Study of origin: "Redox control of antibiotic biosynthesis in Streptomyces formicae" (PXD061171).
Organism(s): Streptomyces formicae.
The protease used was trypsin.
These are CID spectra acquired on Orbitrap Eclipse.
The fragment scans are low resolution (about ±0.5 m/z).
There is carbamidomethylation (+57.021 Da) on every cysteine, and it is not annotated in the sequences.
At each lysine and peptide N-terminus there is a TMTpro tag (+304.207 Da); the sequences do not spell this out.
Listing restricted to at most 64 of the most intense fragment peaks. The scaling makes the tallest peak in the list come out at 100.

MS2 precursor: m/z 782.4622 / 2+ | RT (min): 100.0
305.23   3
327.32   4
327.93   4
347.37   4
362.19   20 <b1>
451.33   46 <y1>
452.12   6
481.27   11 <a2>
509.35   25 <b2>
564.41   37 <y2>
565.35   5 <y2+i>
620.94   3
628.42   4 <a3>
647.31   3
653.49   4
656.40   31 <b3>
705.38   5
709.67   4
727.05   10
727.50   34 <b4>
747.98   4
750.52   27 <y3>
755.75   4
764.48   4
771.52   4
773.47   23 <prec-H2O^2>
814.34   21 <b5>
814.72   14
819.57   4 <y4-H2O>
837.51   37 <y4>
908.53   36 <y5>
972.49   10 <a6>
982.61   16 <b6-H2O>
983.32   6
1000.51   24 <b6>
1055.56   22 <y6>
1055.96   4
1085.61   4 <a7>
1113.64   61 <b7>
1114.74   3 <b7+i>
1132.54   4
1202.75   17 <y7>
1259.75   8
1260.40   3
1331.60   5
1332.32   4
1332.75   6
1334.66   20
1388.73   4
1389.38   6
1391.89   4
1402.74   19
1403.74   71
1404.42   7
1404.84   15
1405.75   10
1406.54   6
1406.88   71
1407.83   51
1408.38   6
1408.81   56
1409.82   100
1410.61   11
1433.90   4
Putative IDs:
  GFFASWLK, 99%
Formula: C65[13C]14H116N12[15N]4O16
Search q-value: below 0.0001
Taxon: Streptomyces formicae